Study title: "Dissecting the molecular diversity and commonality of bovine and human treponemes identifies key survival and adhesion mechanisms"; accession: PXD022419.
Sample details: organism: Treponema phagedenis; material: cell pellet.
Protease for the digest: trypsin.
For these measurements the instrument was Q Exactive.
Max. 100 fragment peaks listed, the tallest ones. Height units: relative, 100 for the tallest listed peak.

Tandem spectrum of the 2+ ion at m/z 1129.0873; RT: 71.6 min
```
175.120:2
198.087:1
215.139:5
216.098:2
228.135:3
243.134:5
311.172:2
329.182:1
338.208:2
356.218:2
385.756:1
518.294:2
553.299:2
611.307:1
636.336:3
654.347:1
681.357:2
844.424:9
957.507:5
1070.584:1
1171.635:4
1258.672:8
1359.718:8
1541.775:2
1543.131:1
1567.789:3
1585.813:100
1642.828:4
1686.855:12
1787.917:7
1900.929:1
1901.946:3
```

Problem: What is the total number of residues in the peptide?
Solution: The peptide is 19 residues long.

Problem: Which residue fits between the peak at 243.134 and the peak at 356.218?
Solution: The gap equals 113.084 and corresponds to leucine or isoleucine (L/I), which has a residue mass of 113.084.

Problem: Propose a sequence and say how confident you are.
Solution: EILNTTPETSTLIYYTLER
Assignment confidence: 0.99
Alternatives: none

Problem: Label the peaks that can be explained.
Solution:
175.120 → y1
198.087 → int NT-H2O
215.139 → a2
216.098 → int NT
228.135 → int LN
243.134 → b2
311.172 → int LNT-H2O
329.182 → int LNT
338.208 → b3-H2O
356.218 → b3
518.294 → y4
553.299 → b5-H2O
654.347 → b6-H2O
681.357 → y5
844.424 → y6
957.507 → y7
1070.584 → y8
1171.635 → y9
1258.672 → y10
1359.718 → y11
1567.789 → y13-H2O
1585.813 → y13
1686.855 → y14
1787.917 → y15
1901.946 → y16

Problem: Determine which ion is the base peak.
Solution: The peak at m/z 1585.813 is y13: the last 13 residues (PETSTLIYYTLER), charge 1+.

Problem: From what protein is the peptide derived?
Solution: FG-GAP repeat protein (TPHV1_20059, A0A0B7GVG0, Treponema phagedenis), residues 533 to 551; number of other genes with the same peptide: 1.

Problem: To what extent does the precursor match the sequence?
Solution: The deviation from the calculated m/z of 1129.0835 is +3.3 ppm.

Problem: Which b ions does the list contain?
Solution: b2 and b3.